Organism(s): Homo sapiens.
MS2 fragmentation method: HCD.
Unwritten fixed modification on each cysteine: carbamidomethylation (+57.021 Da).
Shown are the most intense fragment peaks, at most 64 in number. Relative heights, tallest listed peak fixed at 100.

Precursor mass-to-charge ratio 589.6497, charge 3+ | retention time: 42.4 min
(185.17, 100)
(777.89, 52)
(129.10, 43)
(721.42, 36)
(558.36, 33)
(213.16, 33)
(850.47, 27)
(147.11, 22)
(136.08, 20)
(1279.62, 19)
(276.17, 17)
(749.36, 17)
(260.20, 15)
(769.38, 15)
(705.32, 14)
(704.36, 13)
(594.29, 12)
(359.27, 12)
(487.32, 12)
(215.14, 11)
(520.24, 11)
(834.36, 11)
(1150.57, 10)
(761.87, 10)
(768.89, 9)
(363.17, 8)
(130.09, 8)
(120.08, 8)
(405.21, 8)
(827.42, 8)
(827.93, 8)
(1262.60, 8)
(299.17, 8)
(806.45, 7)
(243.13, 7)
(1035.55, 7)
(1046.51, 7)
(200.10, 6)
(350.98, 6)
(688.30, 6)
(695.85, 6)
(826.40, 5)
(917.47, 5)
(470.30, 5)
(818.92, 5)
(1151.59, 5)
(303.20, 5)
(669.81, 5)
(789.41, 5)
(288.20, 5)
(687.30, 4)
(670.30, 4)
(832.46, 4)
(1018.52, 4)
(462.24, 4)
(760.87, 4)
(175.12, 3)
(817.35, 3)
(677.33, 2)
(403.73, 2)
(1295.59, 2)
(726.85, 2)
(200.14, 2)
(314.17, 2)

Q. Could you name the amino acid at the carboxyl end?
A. K, lysine.

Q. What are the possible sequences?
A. LVFKEDGQEYAQVIK (secure, 99%)

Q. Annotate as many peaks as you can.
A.
- 147.11: y1
- 260.20: y2
- 359.27: y3
- 487.32: y4
- 558.36: y5
- 721.42: y6
- 850.47: y7
- 1035.55: y9
- 1150.57: y10
- 1279.62: y11
- 704.36: y12++
- 777.89: y13++
- 827.42: y14++
- 213.16: b2
- 789.41: b7
- 917.47: b8
- 1046.51: b9
- 129.10: y1-H2O
- 130.09: y1-NH3
- 470.30: y4-NH3
- 832.46: y7-H2O
- 1018.52: y9-NH3
- 768.89: y13-H2O++
- 769.38: y13-NH3++
- 818.92: y14-NH3++
- 1262.60: b11-H2O
- 185.17: a2
- 200.10: AQ internal
- 276.17: FK internal
- 299.17: AQV internal
- 363.17: YAQ internal
- 405.21: FKE internal
- 462.24: YAQV internal
- 520.24: FKED internal
- 120.08: imm. F
- 136.08: imm. Y

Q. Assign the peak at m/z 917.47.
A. Peak at m/z 917.47, assigned b8: the first 8 residues (LVFKEDGQ), charge 1+.